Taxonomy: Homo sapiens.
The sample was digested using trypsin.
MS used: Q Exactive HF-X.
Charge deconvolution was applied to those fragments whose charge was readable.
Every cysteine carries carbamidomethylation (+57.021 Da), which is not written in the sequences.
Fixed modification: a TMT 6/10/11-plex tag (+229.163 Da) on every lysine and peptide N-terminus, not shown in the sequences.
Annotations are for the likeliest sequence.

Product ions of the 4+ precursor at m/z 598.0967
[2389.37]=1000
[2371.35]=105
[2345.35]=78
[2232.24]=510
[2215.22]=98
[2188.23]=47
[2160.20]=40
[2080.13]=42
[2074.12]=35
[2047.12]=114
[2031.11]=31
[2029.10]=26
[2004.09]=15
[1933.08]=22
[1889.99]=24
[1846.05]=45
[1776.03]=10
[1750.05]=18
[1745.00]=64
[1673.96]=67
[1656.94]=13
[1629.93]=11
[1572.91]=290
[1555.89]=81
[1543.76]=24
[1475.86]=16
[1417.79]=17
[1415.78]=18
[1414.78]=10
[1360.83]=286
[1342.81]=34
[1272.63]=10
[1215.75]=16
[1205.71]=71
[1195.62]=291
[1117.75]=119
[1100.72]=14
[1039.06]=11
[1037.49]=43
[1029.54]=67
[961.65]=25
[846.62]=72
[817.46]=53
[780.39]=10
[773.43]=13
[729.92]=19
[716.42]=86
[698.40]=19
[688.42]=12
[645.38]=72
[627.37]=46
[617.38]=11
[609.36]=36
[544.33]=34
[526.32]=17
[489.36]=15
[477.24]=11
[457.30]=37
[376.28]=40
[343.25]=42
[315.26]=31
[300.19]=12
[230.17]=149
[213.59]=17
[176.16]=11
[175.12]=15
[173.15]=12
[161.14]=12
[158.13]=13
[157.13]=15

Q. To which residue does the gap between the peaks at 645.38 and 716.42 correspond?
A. The distance between the peaks is 71.04, which fits the residue mass of alanine (A), 71.04.

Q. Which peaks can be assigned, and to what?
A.
376.28	y1 +K
489.36	y2 +I
846.62	y3 +K
961.65	y4 +D
1117.75	y5 +R
1360.83	y7 +QD
1475.86	y8 +D
1572.91	y9 +P
1673.96	y10 +T
1745.00	y11 +A
1846.05	y12 +T
1933.08	y13 +S
2047.12	y14 +N
343.25	b1 +I
457.30	b2 +N
544.33	b3 +S
645.38	b4 +T
716.42	b5 +A
817.46	b6 +T
1029.54	b8 +PD
1272.63	b10 +QD
1543.76	b12 +RD
1100.72	y5-NH3
1215.75	y6-NH3
1342.81	y7-H2O
729.92	y8-NH3^2
1555.89	y9-NH3
1656.94	y10-NH3
2029.10	y14-H2O
526.32	b3-H2O
627.37	b4-H2O
698.40	b5-H2O
315.26	a1
617.38	a4
688.42	a5
2389.37	p
230.17	tag ion

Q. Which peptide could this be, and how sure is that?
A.
#1 INSTATPDQDRDKIK (99%)

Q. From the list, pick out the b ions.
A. b1, b2, b3, b4, b5, b6, b8, b10 and b12.